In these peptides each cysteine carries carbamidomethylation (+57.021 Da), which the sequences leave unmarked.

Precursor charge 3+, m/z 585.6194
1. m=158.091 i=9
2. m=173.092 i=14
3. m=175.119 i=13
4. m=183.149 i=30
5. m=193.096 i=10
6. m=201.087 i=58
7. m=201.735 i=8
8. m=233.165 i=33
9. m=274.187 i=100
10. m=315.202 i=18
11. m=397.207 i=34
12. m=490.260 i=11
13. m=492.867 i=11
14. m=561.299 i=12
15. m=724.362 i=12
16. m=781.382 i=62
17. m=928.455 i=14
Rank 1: AEVPLGEMFGYATDVR [near certain, 99%]
Modified residues: none
Formula: C78H119N19O25S
Calculated mass: 1753.8345 Da
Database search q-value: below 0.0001
Order not fixed by the main ion series: A1-E2, V3-P4, L5-M8, T13-D14
Explained peaks: {"274.187": "y2", "781.382": "y7", "201.087": "b2", "397.207": "b4", "928.455": "y8", "173.092": "a2", "175.119": "y1", "561.299": "y5", "724.362": "y6", "490.260": "y4", "158.091": "y1-NH3"}

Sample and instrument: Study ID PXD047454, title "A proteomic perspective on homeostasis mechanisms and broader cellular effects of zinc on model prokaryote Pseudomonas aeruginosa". Sample source (organism): Pseudomonas aeruginosa PAO1. Conditions of this sample: material: cells; medium: M9 minimal medium; time: 16 h (mid-log phase). Digestion of the proteins employed trypsin. MS/MS acquired on Q Exactive.